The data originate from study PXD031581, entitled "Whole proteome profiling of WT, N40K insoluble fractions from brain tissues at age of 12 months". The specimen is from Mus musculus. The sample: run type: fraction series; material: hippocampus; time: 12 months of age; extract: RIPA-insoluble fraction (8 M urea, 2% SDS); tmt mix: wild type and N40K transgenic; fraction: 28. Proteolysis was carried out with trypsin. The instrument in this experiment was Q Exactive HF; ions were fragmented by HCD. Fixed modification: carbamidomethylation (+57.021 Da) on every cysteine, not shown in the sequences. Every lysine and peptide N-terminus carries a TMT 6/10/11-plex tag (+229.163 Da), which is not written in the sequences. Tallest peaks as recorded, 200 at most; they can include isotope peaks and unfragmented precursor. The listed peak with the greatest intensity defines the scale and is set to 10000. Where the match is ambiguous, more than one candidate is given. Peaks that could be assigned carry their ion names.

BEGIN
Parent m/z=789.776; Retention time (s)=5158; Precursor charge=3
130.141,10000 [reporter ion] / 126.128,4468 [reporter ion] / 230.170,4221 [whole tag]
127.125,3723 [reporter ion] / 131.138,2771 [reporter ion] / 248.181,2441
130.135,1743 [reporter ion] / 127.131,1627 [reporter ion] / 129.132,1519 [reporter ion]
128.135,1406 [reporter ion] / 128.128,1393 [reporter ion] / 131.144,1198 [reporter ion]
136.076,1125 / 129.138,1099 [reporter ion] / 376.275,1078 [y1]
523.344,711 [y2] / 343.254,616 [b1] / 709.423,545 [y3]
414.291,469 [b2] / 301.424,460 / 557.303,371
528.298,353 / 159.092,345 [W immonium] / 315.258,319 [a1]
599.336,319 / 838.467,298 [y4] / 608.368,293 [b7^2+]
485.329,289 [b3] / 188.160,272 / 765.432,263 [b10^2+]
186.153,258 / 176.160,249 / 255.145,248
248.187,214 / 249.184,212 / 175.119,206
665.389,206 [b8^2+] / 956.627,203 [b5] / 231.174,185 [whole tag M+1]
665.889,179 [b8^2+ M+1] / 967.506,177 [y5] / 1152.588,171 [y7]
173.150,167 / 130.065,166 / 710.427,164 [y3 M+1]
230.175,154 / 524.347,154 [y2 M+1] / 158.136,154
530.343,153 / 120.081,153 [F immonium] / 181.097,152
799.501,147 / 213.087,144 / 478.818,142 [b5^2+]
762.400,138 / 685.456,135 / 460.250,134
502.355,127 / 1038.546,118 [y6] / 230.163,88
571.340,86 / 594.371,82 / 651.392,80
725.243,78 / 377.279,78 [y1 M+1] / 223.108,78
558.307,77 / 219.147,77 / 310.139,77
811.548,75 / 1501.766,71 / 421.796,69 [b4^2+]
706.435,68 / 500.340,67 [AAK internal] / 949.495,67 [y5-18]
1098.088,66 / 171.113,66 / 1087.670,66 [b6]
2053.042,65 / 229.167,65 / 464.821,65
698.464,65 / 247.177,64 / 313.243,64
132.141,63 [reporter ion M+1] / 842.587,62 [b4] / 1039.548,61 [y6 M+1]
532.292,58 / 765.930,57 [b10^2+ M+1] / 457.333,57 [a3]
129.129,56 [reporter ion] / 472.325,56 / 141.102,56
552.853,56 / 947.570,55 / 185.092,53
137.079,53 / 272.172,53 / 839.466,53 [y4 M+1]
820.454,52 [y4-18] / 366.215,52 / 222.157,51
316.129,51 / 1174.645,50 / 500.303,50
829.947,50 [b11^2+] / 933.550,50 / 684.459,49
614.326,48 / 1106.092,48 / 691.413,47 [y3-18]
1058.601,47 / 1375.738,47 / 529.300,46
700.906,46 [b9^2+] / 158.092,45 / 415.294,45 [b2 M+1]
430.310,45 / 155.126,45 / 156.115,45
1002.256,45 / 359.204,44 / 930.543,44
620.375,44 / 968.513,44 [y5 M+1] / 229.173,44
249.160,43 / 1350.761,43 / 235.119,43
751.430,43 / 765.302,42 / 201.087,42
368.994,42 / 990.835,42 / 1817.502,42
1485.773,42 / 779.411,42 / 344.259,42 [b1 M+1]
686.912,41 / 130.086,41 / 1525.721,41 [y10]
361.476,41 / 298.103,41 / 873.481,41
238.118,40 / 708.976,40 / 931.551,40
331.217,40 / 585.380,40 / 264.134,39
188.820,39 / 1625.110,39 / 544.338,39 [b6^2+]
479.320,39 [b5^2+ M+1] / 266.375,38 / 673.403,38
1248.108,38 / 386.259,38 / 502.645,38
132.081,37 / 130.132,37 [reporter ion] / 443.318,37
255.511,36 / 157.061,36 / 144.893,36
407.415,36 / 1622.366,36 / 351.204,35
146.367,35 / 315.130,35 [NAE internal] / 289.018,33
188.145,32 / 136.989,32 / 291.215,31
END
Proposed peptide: LAAKNMQNAEEWFK (confident, 99%)
Mods: only the fixed ones
Intensity explained: 77%
Backbone bonds with an ion: 13 of 13
Protein match: Neurofilament light polypeptide (Nefl, P08551)
Residues: 269-282
Measured neutral mass: 2366.306 Da
Order taken from the database: none